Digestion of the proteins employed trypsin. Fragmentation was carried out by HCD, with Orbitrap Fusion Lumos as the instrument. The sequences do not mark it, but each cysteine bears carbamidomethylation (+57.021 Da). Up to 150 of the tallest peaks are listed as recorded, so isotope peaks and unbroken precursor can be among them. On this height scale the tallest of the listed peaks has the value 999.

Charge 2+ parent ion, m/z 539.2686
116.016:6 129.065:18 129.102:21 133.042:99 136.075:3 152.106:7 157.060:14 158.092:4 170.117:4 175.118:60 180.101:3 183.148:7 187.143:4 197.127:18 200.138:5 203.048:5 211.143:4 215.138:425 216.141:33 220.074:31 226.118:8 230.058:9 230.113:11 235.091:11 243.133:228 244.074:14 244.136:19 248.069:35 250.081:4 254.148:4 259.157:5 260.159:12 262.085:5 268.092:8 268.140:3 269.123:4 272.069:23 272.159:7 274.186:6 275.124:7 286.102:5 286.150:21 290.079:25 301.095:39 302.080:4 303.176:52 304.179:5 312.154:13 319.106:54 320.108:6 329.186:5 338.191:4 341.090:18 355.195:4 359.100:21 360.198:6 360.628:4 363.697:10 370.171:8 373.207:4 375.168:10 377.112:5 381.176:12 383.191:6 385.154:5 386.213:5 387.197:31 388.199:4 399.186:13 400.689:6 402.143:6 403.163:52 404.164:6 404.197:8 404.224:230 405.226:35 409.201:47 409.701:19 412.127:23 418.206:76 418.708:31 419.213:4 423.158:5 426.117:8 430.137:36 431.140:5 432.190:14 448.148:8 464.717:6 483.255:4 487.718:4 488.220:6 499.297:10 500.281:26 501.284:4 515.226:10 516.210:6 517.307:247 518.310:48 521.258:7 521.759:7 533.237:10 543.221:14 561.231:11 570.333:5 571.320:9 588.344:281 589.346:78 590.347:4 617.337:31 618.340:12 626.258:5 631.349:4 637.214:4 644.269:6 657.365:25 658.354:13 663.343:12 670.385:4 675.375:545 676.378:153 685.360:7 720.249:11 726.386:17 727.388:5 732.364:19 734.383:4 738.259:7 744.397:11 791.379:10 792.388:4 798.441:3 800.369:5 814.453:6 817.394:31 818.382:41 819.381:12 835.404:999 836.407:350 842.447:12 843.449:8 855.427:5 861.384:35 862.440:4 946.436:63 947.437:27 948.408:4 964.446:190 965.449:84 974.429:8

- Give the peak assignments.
  175.118: y1; 303.176: y2; 404.224: y3; 517.307: y4; 259.157: y4^2; 588.344: y5; 675.375: y6; 338.191: y6^2; 835.404: y7; 418.206: y7^2; 964.446: y8; 243.133: b2; 403.163: b3; 561.231: b5; 158.092: y1-NH3; 286.150: y2-NH3; 386.213: y3-H2O; 387.197: y3-NH3; 499.297: y4-H2O; 500.281: y4-NH3; 570.333: y5-H2O; 571.320: y5-NH3; 657.365: y6-H2O; 658.354: y6-NH3; 329.186: y6-H2O^2; 817.394: y7-H2O; 818.382: y7-NH3; 409.201: y7-H2O^2; 946.436: y8-H2O; 385.154: b3-H2O; 543.221: b5-H2O; 215.138: a2; 375.168: a3; 533.237: a5; 220.074: internal CS-CO; 230.058: internal CS-H2O; 230.113: internal TQ; 248.069: internal CS; 254.148: internal SAL-H2O; 262.085: internal EC-CO; 272.069: internal EC-H2O; 272.159: internal SAL; 290.079: internal EC; 301.095: internal CSA-H2O; 319.106: internal CSA; 359.100: internal ECS-H2O; 373.207: internal SALT; 377.112: internal ECS; 432.190: internal CSAL; 448.148: internal ECSA; 133.042: imm C(cam); 216.141: a2 iso1; 244.136: b2 iso1; 304.179: y2 iso1; 320.108: internal CSA iso1; 388.199: y3-NH3 iso1; 404.164: b3 iso1; 405.226: y3 iso1; 409.701: y7-H2O^2 iso1; 418.708: y7^2 iso1; 419.213: y7^2 iso2; 501.284: y4-NH3 iso1; 518.310: y4 iso1; 589.346: y5 iso1; 590.347: y5 iso2; 676.378: y6 iso1; 819.381: y7-NH3 iso1; 836.407: y7 iso1; 947.437: y8-H2O iso1; 965.449: y8 iso1

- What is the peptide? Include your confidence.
  LECSALTQR
Chance of being right: 99%